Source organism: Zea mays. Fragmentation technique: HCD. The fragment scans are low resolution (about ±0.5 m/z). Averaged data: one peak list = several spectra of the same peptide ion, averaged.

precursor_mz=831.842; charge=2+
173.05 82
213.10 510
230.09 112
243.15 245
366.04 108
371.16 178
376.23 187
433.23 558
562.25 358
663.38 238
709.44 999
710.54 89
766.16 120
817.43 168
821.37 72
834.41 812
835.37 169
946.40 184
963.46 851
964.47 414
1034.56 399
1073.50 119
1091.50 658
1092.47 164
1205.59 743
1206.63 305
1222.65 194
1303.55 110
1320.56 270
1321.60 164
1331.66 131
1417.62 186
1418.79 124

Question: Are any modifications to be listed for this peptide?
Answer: No modification to report.

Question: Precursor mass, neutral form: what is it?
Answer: The expression (m/z − 1.00728) × 2 evaluates to 1661.669 Da.

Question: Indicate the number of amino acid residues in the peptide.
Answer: 17 residues in total.

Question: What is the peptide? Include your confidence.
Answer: NMPDNGAENGTEGGGSR
Reliability: 0.99

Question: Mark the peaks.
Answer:
709.44: y15^2+
963.46: y10
834.41: y9
1205.59: y13
1091.50: y12
433.23: y5
964.47: y10 isotope
1034.56: y11
562.25: y6
1206.63: y13 isotope
1320.56: y14
663.38: y7
376.23: y4
1417.62: y15
946.40: y10-NH3
835.37: y9 isotope
817.43: y9-NH3
1092.47: y12 isotope
1321.60: y14 isotope
1418.79: y15 isotope
1073.50: y12-H2O or a11
1303.55: y14-NH3

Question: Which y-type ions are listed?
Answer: y4, y5, y6, y7, y9, y10, y11, y12, y13, y14 and y15.